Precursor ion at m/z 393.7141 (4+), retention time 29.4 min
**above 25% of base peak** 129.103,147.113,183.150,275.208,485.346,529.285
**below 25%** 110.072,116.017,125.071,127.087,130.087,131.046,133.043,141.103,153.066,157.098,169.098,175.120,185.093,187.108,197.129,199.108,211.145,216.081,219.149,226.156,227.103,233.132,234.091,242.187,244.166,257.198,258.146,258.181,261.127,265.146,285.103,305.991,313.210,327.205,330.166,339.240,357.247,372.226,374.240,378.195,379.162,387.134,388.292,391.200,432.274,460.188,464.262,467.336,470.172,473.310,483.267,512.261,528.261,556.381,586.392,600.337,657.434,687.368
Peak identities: y1-H2O 129.103, y1-NH3 130.087, immonium C(cam) 133.043, y1 147.113, y2-H2O 257.198, y2-NH3 258.181, b4^2 265.146, y2 275.208, b2 313.210, int. PIK 339.240, b6^2 378.195, int. PEC(+57.02) 387.134, y3 388.292, y4-H2O 467.336, y4 485.346, b4-NH3 512.261, b4 529.285, y5 556.381, y6 657.434
Ranked matches:
1. RRTDPEC(+57.02)TAPIKK [near certain]
Theoretical neutral mass: 1570.8250 Da
Species: Homo sapiens
Precursor neutral mass: 1570.827 Da
Stretches of unproven order: T3-D4, P5-E6

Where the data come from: The origin of the sample is Homo sapiens. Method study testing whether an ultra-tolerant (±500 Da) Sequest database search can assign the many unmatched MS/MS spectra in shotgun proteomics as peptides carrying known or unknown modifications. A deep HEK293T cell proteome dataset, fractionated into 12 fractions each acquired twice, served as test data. Recorded for this sample: strain: HEK293T; material: cells; method: Q Exactive, data-dependent MS/MS. The peptides result from digestion with trypsin. Fragmentation used: HCD.